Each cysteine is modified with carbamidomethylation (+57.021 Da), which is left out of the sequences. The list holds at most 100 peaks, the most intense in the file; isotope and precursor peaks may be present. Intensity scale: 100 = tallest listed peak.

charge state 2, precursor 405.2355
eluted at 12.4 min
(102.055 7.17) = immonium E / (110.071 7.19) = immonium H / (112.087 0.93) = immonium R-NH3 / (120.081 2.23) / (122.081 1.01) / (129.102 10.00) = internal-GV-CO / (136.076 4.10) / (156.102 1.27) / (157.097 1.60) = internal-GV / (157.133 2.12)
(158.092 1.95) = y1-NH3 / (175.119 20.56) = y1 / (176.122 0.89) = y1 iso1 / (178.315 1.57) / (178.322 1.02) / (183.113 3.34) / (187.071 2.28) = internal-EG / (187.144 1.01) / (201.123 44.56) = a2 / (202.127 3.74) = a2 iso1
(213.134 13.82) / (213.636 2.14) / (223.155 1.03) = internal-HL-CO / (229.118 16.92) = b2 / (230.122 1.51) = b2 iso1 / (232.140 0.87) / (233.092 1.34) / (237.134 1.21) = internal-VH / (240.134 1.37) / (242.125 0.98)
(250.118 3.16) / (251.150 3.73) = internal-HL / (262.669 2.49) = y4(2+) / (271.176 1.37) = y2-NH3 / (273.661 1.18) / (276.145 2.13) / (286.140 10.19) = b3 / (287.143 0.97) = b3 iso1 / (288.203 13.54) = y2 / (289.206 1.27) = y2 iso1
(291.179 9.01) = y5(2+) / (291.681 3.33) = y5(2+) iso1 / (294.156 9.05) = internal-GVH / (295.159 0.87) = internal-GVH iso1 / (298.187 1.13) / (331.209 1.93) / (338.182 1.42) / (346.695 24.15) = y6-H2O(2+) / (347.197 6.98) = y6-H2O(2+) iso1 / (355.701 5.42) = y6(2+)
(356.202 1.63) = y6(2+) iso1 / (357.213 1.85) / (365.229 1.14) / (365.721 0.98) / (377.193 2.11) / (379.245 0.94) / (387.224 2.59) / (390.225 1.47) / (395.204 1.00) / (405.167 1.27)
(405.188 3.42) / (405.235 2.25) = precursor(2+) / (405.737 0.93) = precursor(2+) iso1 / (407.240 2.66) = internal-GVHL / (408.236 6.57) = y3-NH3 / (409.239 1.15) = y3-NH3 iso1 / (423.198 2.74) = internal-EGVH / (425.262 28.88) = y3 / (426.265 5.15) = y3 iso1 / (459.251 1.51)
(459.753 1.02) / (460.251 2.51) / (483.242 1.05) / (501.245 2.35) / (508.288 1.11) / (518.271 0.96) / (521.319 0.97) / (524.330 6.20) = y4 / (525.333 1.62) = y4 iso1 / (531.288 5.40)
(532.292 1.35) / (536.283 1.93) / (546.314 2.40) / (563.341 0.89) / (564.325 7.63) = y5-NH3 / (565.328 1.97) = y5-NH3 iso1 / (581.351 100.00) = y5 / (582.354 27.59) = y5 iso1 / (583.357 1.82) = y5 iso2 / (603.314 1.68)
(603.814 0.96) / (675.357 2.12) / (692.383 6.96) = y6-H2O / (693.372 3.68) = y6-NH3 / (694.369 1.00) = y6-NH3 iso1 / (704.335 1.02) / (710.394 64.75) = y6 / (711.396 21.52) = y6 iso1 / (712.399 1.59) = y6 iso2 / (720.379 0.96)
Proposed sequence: VEGVHLR - 0.99
Modified residues: none
Share of listed intensity explained: 84%
Cleavages seen: 6 of 6
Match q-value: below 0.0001
Precursor neutral mass: 808.456 Da

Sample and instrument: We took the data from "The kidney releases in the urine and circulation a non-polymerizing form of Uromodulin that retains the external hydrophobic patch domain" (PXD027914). Digestion enzyme: trypsin. Ions fragmented via HCD.